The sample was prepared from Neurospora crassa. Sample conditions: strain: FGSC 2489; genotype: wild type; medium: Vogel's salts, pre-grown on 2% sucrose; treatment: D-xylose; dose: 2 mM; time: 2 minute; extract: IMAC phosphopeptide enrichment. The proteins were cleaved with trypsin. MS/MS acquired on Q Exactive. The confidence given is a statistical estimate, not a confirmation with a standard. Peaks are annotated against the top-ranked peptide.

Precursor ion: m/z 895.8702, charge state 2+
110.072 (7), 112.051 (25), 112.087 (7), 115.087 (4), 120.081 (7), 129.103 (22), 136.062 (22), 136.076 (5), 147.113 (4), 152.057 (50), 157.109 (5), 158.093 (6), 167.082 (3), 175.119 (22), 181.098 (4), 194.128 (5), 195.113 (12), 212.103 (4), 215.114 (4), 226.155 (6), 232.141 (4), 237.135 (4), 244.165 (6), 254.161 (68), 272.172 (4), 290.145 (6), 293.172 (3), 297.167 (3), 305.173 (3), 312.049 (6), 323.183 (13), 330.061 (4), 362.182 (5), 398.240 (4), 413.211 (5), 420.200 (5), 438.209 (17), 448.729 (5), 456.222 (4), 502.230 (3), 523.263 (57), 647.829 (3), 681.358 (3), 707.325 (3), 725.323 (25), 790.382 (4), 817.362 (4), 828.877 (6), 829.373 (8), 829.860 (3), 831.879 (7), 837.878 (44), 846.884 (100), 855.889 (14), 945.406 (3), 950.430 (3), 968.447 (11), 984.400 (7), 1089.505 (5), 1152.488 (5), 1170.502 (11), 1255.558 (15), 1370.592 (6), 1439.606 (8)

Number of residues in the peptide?
Its length is 17 residues.

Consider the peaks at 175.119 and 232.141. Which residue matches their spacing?
gap=57.022; residue=glycine (G); residue mass=57.021

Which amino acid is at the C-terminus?
R, arginine.

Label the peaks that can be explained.
175.119 -> y1, 232.141 -> y2, 523.263 -> y5, 725.323 -> y7, 984.400 -> y10, 1255.558 -> y13, 1370.592 -> y14, 254.161 -> b2, 157.109 -> y1-H2O, 158.093 -> y1-NH3, 215.114 -> y2-NH3, 362.182 -> y3-NH3, 1439.606 -> y15-H3PO4, 237.135 -> b2-NH3, 323.183 -> b3-H3PO4, 438.209 -> b4-H3PO4, 968.447 -> b10-H3PO4, 1170.502 -> b12-H3PO4, 846.884 -> p-H3PO4++, 112.087 -> Imm-R-NH3, 120.081 -> Imm-F

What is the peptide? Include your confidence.
RPS(ph)DSAIGSDSDGSFGR - 0.99

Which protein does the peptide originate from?
Cep57 centrosome microtubule-binding domain-containing protein (NCU03225, Q7SGU4), residues 385 to 401.

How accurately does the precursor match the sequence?
Compared with the calculated m/z (895.8707), the error amounts to -0.6 ppm.